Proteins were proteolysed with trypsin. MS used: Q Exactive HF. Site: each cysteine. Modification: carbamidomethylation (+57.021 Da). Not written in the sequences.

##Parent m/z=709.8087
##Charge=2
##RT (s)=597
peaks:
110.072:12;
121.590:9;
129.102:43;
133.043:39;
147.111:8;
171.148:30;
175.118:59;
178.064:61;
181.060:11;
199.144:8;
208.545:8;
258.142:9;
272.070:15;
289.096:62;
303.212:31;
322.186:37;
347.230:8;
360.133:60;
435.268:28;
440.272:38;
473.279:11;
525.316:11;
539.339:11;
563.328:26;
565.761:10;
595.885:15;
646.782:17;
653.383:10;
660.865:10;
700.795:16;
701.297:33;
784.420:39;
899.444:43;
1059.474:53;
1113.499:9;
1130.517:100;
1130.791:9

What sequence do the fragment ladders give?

The precursor has m/z 709.8087 and charge 2+, which gives a neutral mass of 1417.603 Da.

Here is the y series, read from the C-terminus and starting from water plus a proton (19.018):
y1 175.118: +156.100 = R
y2 303.212: +128.094 = K
y3 440.272: +137.060 = H
y4 539.339: +99.067 = V
y5 653.383: +114.044 = N
y6 784.420: +131.037 = M
y7 899.444: +115.024 = D
y8 1059.474: +160.030 = C(+57.02)
y9 1130.517: +71.043 = A
Going from the last y ion to the whole peptide (MH+): 288.09 = a gap that may be C(+57.02) + Q (this step gives no order)

b ladder from the N-terminus, baseline proton = 1.007:
b2 289.096: +288.089 = a gap that may be C(+57.02) + Q (this step gives no order)
b3 360.133: +71.037 = A

Putting the steps together: [288.089]ACDMNVHKR. This is not a full sequence.

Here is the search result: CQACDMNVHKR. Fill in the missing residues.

The gap of 288.089 is C(cam)Q, calculated 288.089.
Peptide mass: 1417.601 Da (calculated).

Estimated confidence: very strong, 99%
Assignments: {"y9+": 1130.517, "b2+": 289.096, "b3+": 360.133, "y1+": 175.118, "y8+": 1059.474, "y7+": 899.444, "a1+": 133.043, "y6+": 784.420, "y3+": 440.272, "parent-NH3++": 701.297, "y2+": 303.212, "parent-H2O++": 700.795, "b2-NH3+": 272.070, "imm H": 110.072, "y4+": 539.339, "y5+": 653.383, "y9++": 565.761, "y9-NH3+": 1113.499}